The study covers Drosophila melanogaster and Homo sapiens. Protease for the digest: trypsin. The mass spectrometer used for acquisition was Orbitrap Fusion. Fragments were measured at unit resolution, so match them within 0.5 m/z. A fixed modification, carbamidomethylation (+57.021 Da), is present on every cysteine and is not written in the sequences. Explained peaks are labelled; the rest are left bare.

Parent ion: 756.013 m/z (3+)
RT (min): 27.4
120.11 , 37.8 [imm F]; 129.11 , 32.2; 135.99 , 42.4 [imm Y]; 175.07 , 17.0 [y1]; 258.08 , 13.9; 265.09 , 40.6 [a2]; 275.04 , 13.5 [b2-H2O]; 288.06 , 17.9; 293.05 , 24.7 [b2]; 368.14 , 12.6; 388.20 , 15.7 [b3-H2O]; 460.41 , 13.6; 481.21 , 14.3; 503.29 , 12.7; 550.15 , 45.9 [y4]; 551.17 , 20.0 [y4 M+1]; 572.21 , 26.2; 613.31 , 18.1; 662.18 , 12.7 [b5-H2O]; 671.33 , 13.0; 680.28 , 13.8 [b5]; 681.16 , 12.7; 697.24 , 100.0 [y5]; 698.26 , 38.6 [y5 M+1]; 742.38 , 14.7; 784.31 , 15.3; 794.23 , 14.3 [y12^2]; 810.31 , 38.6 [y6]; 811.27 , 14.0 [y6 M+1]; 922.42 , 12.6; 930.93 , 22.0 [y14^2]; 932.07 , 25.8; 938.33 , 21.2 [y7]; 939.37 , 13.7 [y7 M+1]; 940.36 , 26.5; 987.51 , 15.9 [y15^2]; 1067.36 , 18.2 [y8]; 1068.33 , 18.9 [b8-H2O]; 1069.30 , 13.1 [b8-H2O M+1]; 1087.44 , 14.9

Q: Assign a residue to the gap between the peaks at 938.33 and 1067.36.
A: The residue matching the gap of 129.03 is glutamate (E), residue mass 129.04.

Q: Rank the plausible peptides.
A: EYINCDKYLEQIFSCQR, probability 0.99

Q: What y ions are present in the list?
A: y1, y4, y5, y6, y7, y8, y12, y14 and y15.

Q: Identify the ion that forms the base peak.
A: m/z 697.24 is labelled y5, which refers to the last 5 residues (FSCQR), charge 1+.